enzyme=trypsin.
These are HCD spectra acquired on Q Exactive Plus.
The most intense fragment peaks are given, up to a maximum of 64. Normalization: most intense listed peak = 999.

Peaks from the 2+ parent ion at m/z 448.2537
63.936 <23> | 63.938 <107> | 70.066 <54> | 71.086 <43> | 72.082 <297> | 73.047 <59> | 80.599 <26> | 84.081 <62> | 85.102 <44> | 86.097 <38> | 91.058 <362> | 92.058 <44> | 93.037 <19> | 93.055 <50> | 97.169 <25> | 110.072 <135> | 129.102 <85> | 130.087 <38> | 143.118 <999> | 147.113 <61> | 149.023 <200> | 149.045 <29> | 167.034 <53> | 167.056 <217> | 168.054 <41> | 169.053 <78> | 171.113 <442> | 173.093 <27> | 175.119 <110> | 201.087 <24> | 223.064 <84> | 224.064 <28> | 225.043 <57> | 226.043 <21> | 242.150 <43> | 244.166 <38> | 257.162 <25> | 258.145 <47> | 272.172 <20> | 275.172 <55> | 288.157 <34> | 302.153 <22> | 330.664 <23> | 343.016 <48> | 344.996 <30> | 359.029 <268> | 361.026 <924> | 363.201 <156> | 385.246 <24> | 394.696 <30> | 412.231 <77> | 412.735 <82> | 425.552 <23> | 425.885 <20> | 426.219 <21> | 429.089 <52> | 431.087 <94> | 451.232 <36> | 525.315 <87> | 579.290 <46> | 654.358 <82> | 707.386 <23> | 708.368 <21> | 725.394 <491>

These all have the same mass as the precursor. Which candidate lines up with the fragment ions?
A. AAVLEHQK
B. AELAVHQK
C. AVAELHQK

Option C: AVAELHQK. The b and y ions that match come to 6 for A, 5 for B and 10 for C.

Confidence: very strong, 99%
Ion assignments:
147.113: y1+ +K
275.172: y2+ +Q
412.231: y3+ +H
525.315: y4+ +L
654.358: y5+ +E
725.394: y6+ +A
363.201: y6++
412.735: y7++ +V
171.113: b2+ +AV
242.150: b3+ +A
129.102: y1-H2O+
130.087: y1-NH3+
257.162: y2-H2O+
258.145: y2-NH3+
707.386: y6-H2O+
708.368: y6-NH3+
143.118: a2+
173.093: AE-CO internal
201.087: AE internal
451.232: AELH internal
72.082: immonium V
84.081: immonium K-NH3
86.097: immonium L/I
110.072: immonium H